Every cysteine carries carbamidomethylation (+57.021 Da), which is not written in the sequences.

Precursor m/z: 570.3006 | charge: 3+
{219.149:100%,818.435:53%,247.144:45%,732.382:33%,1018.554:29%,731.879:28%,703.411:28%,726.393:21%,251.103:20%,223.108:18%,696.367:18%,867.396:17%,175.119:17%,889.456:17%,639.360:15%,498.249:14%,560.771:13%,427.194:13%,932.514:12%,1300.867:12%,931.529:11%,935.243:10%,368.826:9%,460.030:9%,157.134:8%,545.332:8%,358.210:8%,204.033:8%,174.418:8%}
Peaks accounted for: 219.15 -> a_2+; 247.14 -> b_2+; 696.37 -> y_14++; 703.41 -> y_6+; 731.88 -> y_15++; 732.38 -> y_15++ 13C; 818.44 -> y_7+; 931.53 -> y_8+; 1018.55 -> y_9+
Hits:
* FVASGGTASLDSAIERK, 90%
Modifications: none; Monoisotopic mass: 1707.8792 Da; Precursor error: +0.5 ppm; Cleavages seen: 6 of 16; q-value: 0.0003; From protein: Ferredoxin oxidoreductase (ENJ61_06590, A0A7C5QA50); Location: 180-196; Protein's organism: Aquifex aeolicus; Order taken from the database: F1-V2, S4-A8, S12-K17

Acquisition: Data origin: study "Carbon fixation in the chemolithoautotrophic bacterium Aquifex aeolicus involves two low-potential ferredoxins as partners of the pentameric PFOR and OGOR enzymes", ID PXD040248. Material from Aquifex aeolicus was analysed. Sample details: strain: VF5; material: cells; medium: SME mineral medium with H2/CO2 and thiosulfate; time: late exponential phase; extract: soluble fraction. Enzyme: trypsin. Setup: Q Exactive, HCD.